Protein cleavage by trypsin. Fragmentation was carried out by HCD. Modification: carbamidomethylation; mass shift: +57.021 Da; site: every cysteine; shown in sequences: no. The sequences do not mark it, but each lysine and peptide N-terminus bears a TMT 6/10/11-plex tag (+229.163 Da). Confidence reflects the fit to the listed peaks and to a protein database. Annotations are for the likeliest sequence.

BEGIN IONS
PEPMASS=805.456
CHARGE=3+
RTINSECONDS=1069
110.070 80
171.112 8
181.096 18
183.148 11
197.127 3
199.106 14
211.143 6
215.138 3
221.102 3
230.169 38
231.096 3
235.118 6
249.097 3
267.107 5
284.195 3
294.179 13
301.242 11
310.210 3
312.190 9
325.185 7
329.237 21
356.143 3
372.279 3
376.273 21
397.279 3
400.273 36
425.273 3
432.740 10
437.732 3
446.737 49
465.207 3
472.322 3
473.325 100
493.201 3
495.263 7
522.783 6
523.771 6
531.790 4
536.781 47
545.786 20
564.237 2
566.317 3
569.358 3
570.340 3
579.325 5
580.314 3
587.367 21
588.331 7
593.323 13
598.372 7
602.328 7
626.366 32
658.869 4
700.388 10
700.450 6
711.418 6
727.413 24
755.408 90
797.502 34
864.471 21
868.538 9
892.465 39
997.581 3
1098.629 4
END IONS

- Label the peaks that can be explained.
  [(376.273, "y1+ +K"), (473.325, "y2+ +P"), (587.367, "y3+ +N"), (700.450, "y4+ +L"), (797.502, "y5+ +P"), (868.538, "y6+ +A"), (997.581, "y7+ +E"), (1098.629, "y8+ +T"), (329.237, "b1+ +V"), (400.273, "b2+ +A"), (626.366, "b4+ +PE"), (755.408, "b5+ +E"), (892.465, "b6+ +H"), (446.737, "b6++"), (495.263, "b7++ +P"), (545.786, "b8++ +T"), (602.328, "b9++ +L"), (658.869, "b10++ +L"), (569.358, "y3-H2O+"), (570.340, "y3-NH3+"), (437.732, "b6-H2O++"), (536.781, "b8-H2O++"), (593.323, "b9-H2O++"), (700.388, "b11-H2O++"), (301.242, "a1+"), (372.279, "a2+"), (598.372, "a4+"), (727.413, "a5+"), (864.471, "a6+"), (171.112, "PT-CO internal"), (181.096, "PT-H2O internal"), (183.148, "PL-CO internal"), (197.127, "TL-H2O internal"), (199.106, "PT internal"), (211.143, "PL internal"), (215.138, "TL internal"), (231.096, "TE internal"), (235.118, "HP internal"), (249.097, "EH-H2O internal"), (267.107, "EH internal"), (294.179, "PTL-H2O internal"), (312.190, "PTL internal"), (325.185, "PLN internal"), (356.143, "PEE internal"), (425.273, "PTLL internal"), (465.207, "EHPT internal"), (493.201, "PEEH internal"), (110.070, "Imm-H"), (230.169, "whole tag")]

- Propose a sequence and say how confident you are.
  VAPEEHPTLLTEAPLNPK
ID confidence: 99%
Lower-ranked matches: -

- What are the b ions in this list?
  b1, b2, b4, b5, b6, b7, b8, b9 and b10.

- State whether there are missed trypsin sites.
  No site was missed.

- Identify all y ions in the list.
  y1, y2, y3, y4, y5, y6, y7 and y8.

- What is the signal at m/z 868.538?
  Peak at m/z 868.538, assigned y6+: the last 6 residues (APLNPK), charge 1+.